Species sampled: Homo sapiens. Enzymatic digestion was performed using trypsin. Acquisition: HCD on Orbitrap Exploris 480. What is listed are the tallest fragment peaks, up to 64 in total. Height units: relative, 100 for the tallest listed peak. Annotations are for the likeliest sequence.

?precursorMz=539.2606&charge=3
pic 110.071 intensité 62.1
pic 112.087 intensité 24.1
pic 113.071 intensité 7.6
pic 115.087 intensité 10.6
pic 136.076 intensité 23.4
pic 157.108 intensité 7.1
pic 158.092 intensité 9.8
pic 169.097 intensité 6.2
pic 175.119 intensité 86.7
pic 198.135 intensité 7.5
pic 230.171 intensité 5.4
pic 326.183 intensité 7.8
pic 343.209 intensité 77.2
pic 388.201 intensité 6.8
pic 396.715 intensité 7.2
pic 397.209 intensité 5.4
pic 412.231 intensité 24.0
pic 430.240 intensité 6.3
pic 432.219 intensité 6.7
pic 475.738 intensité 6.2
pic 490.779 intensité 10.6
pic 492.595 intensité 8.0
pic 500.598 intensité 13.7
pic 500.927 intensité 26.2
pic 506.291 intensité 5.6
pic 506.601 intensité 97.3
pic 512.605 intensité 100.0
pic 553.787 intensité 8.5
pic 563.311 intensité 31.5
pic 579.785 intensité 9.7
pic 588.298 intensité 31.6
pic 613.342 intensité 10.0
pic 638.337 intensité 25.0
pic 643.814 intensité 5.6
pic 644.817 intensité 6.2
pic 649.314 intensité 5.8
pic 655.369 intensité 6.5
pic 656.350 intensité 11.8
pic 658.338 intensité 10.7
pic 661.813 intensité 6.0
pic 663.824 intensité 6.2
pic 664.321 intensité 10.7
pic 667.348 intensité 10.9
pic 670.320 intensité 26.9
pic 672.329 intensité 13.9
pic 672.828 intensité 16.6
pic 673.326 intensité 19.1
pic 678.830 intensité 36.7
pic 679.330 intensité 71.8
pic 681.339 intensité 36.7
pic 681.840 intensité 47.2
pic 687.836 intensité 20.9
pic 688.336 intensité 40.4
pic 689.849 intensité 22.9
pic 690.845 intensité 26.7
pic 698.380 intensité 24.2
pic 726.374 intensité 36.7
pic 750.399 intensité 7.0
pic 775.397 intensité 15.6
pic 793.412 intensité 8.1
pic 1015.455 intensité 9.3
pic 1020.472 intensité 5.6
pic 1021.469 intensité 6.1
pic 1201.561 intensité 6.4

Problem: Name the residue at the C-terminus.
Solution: The residue is arginine (R).

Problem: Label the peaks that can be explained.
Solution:
175.119 y(1) +R
343.209 y(3) +PA
506.291 b(3) +[TMTpro]-GGS
563.311 b(4) +G
726.374 b(5) +Y
432.219 b(6)++ +H
475.738 b(7)++ +S
553.787 b(8)++ +R
157.108 y(1)-H2O
158.092 y(1)-NH3
326.183 y(3)-NH3
412.231 y(4)-H3PO4
655.369 y(6)-H3PO4
396.715 y(7)-H3PO4++
588.298 b(9)-H3PO4++
698.380 a(5)
506.601 precursor-H3PO4+++
110.071 imm H
112.087 imm R-NH3
136.076 imm Y

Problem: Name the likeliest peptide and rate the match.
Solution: [TMTpro]-GGSGYHSRS[Phospho]PAR, high, 98%

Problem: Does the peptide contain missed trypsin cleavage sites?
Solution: 1 altogether: after R8.

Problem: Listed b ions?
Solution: b3, b4, b5, b6, b7 and b8.